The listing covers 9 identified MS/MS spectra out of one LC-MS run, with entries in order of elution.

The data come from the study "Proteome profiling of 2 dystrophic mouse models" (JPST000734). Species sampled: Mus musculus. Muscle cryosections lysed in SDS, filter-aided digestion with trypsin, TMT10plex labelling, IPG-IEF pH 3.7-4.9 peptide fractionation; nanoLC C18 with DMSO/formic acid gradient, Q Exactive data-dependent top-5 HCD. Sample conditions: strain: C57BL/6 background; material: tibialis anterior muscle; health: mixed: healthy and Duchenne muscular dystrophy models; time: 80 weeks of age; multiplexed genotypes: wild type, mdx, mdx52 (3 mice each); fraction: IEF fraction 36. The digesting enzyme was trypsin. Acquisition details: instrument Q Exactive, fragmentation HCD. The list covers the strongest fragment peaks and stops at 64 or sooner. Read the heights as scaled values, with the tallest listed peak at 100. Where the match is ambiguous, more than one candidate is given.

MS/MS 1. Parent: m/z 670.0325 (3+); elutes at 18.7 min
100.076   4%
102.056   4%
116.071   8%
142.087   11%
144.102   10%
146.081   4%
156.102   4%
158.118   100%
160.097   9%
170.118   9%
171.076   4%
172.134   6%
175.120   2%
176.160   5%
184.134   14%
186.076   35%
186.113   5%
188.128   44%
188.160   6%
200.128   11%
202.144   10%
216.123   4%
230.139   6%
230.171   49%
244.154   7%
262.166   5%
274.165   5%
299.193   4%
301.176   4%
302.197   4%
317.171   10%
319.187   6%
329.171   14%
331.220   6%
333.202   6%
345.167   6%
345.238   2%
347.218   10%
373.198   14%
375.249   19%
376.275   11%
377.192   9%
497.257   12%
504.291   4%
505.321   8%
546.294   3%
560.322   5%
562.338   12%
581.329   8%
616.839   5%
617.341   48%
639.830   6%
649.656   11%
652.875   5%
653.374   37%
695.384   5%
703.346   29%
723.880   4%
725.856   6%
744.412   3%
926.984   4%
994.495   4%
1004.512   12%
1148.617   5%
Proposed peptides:
- [+229.1629]-TQEDPSSK[+229.1629]DGEK[+229.1629] (very likely, 90%)
Fragment ions:
Imm-E	102.06
intact tag	230.17
y2-H2O²⁺	244.15
b1	331.22
y1	376.28
y2	505.32
a3	560.32
y3	562.34
y8²⁺	653.37
b4	703.35
b9²⁺	723.88

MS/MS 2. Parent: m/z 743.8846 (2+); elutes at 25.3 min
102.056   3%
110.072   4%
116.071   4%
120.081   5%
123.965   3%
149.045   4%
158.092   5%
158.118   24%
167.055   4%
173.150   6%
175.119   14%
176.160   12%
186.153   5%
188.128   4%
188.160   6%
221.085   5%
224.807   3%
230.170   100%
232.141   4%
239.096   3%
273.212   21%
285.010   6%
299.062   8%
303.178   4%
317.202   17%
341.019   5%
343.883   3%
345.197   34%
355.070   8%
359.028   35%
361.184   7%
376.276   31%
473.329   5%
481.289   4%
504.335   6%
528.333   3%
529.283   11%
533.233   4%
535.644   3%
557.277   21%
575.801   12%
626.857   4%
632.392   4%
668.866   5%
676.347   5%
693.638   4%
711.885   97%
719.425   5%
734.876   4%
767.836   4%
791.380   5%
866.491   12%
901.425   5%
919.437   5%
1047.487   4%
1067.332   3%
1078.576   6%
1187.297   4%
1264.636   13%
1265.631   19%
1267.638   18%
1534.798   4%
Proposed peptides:
- [+229.1629]-DM[+15.9949]EFSQQK[+229.1629] (near certain, 99%)
Fragment ions:
Imm-E	102.06
Imm-F	120.08
intact tag	230.17
a1	317.20
b1	345.20
y1	376.28
y2	504.34
b3-CH4SO	557.28
y3	632.39
prec-CH4SO²⁺	711.89
y4	719.43
prec-H2O²⁺	734.88
b5-CH4SO	791.38
y5	866.49
b6-CH4SO	919.44
b7-CH4SO	1047.49
y7-CH4SO	1078.58

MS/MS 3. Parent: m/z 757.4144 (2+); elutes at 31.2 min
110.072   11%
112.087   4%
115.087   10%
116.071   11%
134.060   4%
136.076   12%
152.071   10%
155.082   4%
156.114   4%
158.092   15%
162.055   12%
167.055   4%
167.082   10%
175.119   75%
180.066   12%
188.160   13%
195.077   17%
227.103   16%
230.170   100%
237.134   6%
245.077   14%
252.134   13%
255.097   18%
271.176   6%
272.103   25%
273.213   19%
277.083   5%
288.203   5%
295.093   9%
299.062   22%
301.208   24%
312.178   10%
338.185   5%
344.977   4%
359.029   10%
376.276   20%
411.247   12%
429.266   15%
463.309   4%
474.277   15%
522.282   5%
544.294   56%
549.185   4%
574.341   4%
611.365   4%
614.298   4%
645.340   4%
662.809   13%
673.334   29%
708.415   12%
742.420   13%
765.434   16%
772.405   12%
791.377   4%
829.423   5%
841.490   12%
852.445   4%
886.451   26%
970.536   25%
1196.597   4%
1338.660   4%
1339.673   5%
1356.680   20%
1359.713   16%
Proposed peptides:
- [+229.1629]-AQDEVGGPATALR (near certain, 99%)
Fragment ions:
Imm-R-NH3	112.09
y1-NH3	158.09
y1	175.12
intact tag	230.17
y2-NH3	271.18
a1	273.21
y2	288.20
b1	301.21
b2	429.27
b3	544.29
a4	645.34
b4	673.33
y8	742.42
b5	772.41
b6	829.42
y9	841.49
b7	886.45
y10	970.54
y12-NH3	1196.60

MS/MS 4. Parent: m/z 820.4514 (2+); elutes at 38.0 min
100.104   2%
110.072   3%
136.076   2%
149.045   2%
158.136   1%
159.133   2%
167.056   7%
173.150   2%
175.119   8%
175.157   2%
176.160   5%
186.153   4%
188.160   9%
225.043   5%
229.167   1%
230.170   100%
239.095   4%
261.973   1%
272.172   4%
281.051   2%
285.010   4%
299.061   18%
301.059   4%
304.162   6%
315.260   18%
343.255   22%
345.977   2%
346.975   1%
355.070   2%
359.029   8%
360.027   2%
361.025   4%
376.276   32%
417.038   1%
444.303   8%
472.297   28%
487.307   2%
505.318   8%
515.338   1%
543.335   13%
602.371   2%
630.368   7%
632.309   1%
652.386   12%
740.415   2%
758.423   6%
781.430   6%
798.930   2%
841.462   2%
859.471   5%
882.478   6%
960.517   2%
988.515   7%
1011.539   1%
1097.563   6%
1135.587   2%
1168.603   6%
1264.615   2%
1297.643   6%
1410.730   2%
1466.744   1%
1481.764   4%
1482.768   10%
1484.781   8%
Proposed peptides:
- [+229.1629]-IEASQTEFEK[+229.1629] (near certain, 99%)
Fragment ions:
intact tag	230.17
a1	315.26
b1	343.26
y1	376.28
a2	444.30
b2	472.30
y2-H2O	487.31
y2	505.32
a3	515.34
b3	543.34
a4	602.37
b4	630.37
y3	652.39
b5-H2O	740.42
b5	758.42
y4	781.43
b6-H2O	841.46
b6	859.47
y5	882.48
a7	960.52
b7	988.52
y7	1097.56
b8	1135.59
y8	1168.60
b9	1264.62
y9	1297.64

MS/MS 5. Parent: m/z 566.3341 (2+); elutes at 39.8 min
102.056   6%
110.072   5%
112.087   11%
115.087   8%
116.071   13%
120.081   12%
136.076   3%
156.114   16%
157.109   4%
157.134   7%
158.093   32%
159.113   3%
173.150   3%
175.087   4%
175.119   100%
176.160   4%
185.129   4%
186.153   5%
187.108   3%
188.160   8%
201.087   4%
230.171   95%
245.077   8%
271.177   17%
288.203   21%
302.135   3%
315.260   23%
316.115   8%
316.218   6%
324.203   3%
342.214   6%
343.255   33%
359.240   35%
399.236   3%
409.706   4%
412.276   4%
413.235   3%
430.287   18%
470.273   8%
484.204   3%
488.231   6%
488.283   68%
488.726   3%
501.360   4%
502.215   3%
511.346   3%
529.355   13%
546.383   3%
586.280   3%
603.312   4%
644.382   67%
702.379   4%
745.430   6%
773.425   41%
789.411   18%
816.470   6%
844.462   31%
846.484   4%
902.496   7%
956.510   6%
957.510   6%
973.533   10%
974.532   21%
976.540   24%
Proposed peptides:
- [+229.1629]-ISVDEALR (near certain, 99%)
Fragment ions:
Imm-E	102.06
Imm-R-NH3	112.09
y1-H2O	157.11
internal AL-CO	157.13
y1-NH3	158.09
internal SV-CO	159.11
y1	175.12
internal AL	185.13
internal SV	187.11
internal EA	201.09
intact tag	230.17
internal DE	245.08
y2-NH3	271.18
y2	288.20
internal SVD	302.14
a1	315.26
internal DEA	316.12
y3-NH3	342.21
b1	343.26
y3	359.24
b2-H2O	412.28
b2	430.29
y4-H2O	470.27
y4	488.28
a3	501.36
b3-H2O	511.35
b3	529.36
y5-NH3	586.28
y5	603.31
b4	644.38
y6	702.38
a5	745.43
b5	773.43
y7	789.41
a6	816.47
b6	844.46

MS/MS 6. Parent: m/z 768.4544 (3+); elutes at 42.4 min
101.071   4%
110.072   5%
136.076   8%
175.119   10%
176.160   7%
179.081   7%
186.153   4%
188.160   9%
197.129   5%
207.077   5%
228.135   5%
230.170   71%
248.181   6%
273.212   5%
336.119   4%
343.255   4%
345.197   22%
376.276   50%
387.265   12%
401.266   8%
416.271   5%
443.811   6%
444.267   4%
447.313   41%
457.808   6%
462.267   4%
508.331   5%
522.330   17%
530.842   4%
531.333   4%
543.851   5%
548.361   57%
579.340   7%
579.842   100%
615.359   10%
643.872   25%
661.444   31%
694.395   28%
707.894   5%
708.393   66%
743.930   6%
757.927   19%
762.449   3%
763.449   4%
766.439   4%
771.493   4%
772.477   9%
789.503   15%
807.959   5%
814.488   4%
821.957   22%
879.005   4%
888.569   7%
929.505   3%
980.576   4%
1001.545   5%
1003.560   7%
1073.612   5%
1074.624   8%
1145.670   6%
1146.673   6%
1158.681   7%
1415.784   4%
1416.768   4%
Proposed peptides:
- [+229.1629]-DVK[+229.1629]LEDAGEVQLTAK[+229.1629] (near certain, 99%)
Fragment ions:
Imm-Q	101.07
internal VQ	228.14
intact tag	230.17
b1	345.20
y1	376.28
b3²⁺	401.27
a2	416.27
b2	444.27
y2	447.31
b4²⁺	457.81
b5²⁺	522.33
y3-NH3	531.33
y3	548.36
b6²⁺	579.84
b7²⁺	615.36
b8²⁺	643.87
y4	661.44
b9²⁺	708.39
b10²⁺	757.93
prec-H2O³⁺	762.45
y5-H2O	771.49
y5-NH3	772.48
y5	789.50
b11²⁺	821.96
y6	888.57
y9	1145.67
y9 13C	1146.67
b6	1158.68
b9	1415.78

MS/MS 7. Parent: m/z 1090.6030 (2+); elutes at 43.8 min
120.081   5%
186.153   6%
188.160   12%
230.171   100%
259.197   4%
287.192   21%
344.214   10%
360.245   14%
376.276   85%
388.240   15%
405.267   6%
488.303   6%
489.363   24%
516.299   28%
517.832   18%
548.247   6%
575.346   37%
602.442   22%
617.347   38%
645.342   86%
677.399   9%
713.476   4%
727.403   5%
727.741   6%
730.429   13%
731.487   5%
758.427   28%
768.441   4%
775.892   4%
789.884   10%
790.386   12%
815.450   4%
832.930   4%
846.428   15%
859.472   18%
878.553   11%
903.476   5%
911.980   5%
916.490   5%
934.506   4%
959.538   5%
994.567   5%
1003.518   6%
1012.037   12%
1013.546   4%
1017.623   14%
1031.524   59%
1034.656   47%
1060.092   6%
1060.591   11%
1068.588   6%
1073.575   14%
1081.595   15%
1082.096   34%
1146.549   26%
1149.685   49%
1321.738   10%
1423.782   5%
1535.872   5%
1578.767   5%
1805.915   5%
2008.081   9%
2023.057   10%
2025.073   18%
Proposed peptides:
- [+229.1629]-GTQEITGDDRFELIK[+229.1629] (near certain, 99%)
Fragment ions:
Imm-F	120.08
intact tag	230.17
a1	259.20
b1	287.19
a2	360.25
y1	376.28
b2	388.24
a3	488.30
y2	489.36
b3	516.30
internal DRFE	548.25
y7²⁺	575.35
y3	602.44
a4	617.35
b4	645.34
y4-H2O	713.48
a5	730.43
y4	731.49
b5	758.43
y11²⁺	768.44
b12²⁺	789.88
b12²⁺ 13C	790.39
b13²⁺	846.43
b6	859.47
y5	878.55
b7	916.49
y6-NH3	1017.62
b8	1031.52
y6	1034.66
prec-H2O²⁺	1081.60
prec-NH3²⁺	1082.10
b9	1146.55
y7	1149.69
y9	1321.74
y11	1535.87
b12	1578.77

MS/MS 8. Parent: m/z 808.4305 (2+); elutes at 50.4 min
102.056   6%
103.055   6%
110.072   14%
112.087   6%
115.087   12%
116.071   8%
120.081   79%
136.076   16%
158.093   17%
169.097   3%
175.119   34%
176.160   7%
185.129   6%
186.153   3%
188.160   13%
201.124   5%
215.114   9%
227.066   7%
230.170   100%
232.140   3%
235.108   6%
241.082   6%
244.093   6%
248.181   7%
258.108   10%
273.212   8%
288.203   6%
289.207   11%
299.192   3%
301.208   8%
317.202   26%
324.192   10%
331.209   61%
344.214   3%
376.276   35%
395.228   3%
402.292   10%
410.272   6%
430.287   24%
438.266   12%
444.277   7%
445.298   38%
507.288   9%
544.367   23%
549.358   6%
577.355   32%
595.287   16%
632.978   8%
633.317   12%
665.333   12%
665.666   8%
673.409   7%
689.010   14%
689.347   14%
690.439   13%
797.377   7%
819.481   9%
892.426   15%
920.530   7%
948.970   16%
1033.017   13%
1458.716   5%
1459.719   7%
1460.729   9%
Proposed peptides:
- [+229.1629]-SLFIETYSDVGR (near certain, 99%)
Fragment ions:
Imm-E	102.06
Imm-R-NH3	112.09
Imm-F	120.08
Imm-Y	136.08
y1-NH3	158.09
y1	175.12
y2-NH3	215.11
intact tag	230.17
y2	232.14
a1	289.21
b1	317.20
y3	331.21
a2	402.29
b2	430.29
a3	549.36
b3	577.36
b4	690.44
y7	797.38
b5	819.48
b6	920.53

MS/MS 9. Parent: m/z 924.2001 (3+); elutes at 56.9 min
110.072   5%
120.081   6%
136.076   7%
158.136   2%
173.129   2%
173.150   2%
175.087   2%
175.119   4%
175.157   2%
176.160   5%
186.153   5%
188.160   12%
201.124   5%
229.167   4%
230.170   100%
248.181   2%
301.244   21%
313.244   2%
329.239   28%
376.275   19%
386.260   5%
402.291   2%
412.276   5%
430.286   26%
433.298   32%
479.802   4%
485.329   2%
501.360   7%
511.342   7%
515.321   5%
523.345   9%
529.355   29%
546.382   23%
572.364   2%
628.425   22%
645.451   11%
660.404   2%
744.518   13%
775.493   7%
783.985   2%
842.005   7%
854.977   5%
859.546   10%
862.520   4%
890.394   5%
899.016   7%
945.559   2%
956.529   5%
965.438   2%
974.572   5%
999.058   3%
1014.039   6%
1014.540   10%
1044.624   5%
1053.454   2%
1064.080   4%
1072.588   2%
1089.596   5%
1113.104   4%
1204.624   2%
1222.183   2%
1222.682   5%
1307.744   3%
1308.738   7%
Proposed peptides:
- [+229.1629]-VTVVFSTVFK[+229.1629]DDDDVVIGK[+229.1629] (near certain, 99%)
Fragment ions:
Imm-F	120.08
internal TV-CO	173.13
internal TV	201.12
intact tag	230.17
a1	301.24
b1	329.24
y1	376.28
a2	402.29
b2-H2O	412.28
b2	430.29
y2	433.30
a3	501.36
b3-H2O	511.34
b3	529.36
y3	546.38
b4	628.43
y4	645.45
y5	744.52
b5	775.49
b10²⁺	783.99
y11²⁺	854.98
y6	859.55
b6	862.52
b12²⁺	899.02
b7-H2O	945.56
b13²⁺	956.53
y7	974.57
b14²⁺	1014.04
b14²⁺ 13C	1014.54
b8-H2O	1044.62
y8	1089.60
b16²⁺	1113.10
y9	1204.62